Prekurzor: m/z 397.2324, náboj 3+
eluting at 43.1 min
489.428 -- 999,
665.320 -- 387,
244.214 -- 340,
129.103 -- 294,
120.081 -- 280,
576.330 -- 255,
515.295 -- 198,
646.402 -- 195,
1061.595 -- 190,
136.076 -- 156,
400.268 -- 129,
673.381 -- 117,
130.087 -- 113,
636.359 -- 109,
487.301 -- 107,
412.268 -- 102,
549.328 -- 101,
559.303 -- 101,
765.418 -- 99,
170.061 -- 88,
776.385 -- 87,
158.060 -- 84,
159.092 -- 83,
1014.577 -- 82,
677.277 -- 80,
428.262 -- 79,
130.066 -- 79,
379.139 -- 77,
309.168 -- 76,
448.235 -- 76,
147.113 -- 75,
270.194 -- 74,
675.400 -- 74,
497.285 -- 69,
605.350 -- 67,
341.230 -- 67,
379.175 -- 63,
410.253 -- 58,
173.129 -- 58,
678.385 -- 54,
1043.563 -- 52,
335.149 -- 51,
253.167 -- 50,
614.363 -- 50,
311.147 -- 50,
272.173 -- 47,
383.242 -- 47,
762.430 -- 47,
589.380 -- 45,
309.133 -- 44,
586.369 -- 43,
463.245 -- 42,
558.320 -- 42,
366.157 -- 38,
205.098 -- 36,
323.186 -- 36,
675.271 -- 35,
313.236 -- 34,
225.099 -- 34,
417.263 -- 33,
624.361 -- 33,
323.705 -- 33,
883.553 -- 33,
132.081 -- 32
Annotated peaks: y1 +K (147.11), y4 +RCG (463.25), y5 +L (576.33), y6 +V (675.40), y7 +S (762.43), b2 +RL (270.19), b3 +A (341.23), b4 +S (428.26), b5 +S (515.30), b6 +V (614.36), b8 +LR (883.55), y1-H2O (129.10), y1-NH3 (130.09), y5-NH3 (559.30), b2-NH3 (253.17), b4-H2O (410.25), b5-H2O (497.29), a3 (313.24), a4 (400.27), a5 (487.30), a6 (586.37)
Matches:
* RLASSVLRCGK (0.99)
Modifications: none; Chemical formula: C49H92N18O14S; Precursor error: -0.6 ppm; Intensity explained: 29%; Bonds covered: 8 of 10; Protein: Large ribosomal subunit protein eL19 (RPL19, P84098); Position in protein: 9-19; Measured neutral mass: 1188.675 Da; Residues the ladder does not order: R1-L2, C9-G10

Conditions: The biological source of the sample is Homo sapiens. Recorded for this sample: material: lung tumor tissue; clinical group: non-small cell lung carcinoma; extract: MHC class I immunoprecipitation (W6/32), eluted peptides. Digestion: none; peptides measured without protease treatment. The mass spectrometer was orbitrap.